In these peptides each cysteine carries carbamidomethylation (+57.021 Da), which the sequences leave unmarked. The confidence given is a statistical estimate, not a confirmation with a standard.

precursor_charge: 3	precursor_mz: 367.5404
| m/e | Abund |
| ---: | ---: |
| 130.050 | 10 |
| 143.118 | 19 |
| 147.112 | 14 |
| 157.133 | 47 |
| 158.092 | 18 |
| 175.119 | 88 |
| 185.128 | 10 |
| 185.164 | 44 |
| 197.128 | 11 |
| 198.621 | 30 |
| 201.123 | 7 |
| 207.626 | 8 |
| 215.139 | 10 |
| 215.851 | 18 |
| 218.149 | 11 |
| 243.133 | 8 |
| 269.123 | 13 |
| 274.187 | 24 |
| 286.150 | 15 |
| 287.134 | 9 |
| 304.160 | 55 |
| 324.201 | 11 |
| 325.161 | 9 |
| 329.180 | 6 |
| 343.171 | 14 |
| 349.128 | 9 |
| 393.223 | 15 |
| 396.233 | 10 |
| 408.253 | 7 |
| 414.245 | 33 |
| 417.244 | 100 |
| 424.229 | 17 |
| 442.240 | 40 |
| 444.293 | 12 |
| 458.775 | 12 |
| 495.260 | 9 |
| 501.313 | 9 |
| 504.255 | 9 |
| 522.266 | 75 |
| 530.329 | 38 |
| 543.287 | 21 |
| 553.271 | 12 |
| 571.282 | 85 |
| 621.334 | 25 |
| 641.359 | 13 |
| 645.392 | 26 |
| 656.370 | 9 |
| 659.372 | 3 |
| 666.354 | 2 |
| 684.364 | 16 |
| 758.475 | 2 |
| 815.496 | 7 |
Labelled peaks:
y3	417.24
y1	175.12
b5	571.28
y2	304.16
b4	442.24
y4	530.33
a4	414.25
a5	543.29
y1-NH3	158.09
b4-H2O	424.23
b6	684.36
b2	286.15
b3	343.17
y5-H2O	641.36
b2-NH3	269.12
b5-H2O	553.27
int(EL-CO)	215.14
a6	656.37
b3-H2O	325.16
y2-NH3	287.13
int(EL)	243.13
y5	659.37
b6-H2O	666.35
Putative peptide: ERGVELLER
Assignment confidence: 99%
Elemental formula: C46H81N15O16
Monoisotopic mass: 1099.5986 Da
Bond coverage: 7 of 8
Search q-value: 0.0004
Neutral mass: 1099.599 Da

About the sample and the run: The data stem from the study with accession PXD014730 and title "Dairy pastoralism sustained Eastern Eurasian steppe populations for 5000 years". Digestion: trypsin. The peptides were measured on Q Exactive.